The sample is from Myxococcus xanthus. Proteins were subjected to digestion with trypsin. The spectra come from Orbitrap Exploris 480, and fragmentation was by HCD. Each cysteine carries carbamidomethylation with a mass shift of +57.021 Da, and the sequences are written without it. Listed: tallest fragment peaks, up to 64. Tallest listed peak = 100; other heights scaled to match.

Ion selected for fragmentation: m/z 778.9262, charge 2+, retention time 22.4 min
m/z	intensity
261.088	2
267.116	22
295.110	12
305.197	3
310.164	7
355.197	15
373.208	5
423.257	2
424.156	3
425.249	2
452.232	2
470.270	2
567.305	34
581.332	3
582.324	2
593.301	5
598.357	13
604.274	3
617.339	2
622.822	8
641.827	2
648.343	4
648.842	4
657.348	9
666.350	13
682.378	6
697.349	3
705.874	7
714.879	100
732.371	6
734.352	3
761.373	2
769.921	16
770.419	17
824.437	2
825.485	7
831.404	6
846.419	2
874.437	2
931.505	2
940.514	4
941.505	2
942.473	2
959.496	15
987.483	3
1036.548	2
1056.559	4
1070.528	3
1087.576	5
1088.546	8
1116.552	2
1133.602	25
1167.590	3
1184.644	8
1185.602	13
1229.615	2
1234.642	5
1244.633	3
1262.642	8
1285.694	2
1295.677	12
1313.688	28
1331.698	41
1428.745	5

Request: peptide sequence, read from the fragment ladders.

Precursor m/z = 778.9262, charge = 2+, neutral mass = 1555.838 Da.

y series, read from the C-terminus, beginning at water plus a proton (19.018):
y ion 373.208: +354.190 = a gap, left open
y ion 598.357: +225.149 = perhaps K + P (order unknown)
y ion 825.485: +227.128 = perhaps A + R, or L/I + N, or Q + V (order unknown)
y ion 940.514: +115.029 = D
y ion 1087.576: +147.062 = F
y ion 1234.642: +147.066 = F
y ion 1331.698: +97.056 = P
y ion 1428.745: +97.047 = P
Taking the last y ion from MH+ leaves 128.10 = K

Start at 1.007 (a proton) and follow the b series from the N-terminus:
b ion 470.270: +469.263 = a gap, left open
b ion 617.339: +147.069 = F
b ion 732.371: +115.032 = D
b ion 846.419: +114.048 = N
b ion 959.496: +113.077 = L/I
b ion 1056.559: +97.063 = P
b ion 1184.644: +128.085 = K
b ion 1313.688: +129.044 = E
Interval from the last b ion to the full peptide (MH+ less H2O): 225.15 = perhaps K + P (order unknown)

Together the steps give KPPFFDNLPKE(225.15 Da), with each open stretch written as its mass. Mass does not tell L from I, so L stands for either.

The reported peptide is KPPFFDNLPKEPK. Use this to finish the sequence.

Gap 225.15 -> PK (225.148)
Whole peptide: calculated 1555.840 Da, measured 1555.838.

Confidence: 99%
Identified fragments: b3-H2O (305.197), y3-H2O (355.197), y3 (373.208), b4 (470.270), y5-NH3 (581.332), y5 (598.357), int(PPFFD) (604.274), b5 (617.339), b11-H2O²⁺ (648.343), b11-NH3²⁺ (648.842), b11²⁺ (657.348), y11²⁺ (666.350), b12²⁺ (705.874), y12²⁺ (714.879), b6 (732.371), int(PFFDNL) (734.352), p-H2O²⁺ (769.921), p-NH3²⁺ (770.419), y7 (825.485), b7 (846.419), a8 (931.505), y8 (940.514), b8-NH3 (942.473), b8 (959.496), b9 (1056.559), y9 (1087.576), b10 (1184.644), y10 (1234.642), a11 (1285.694), b11-H2O (1295.677), b11 (1313.688), y11 (1331.698), y12 (1428.745)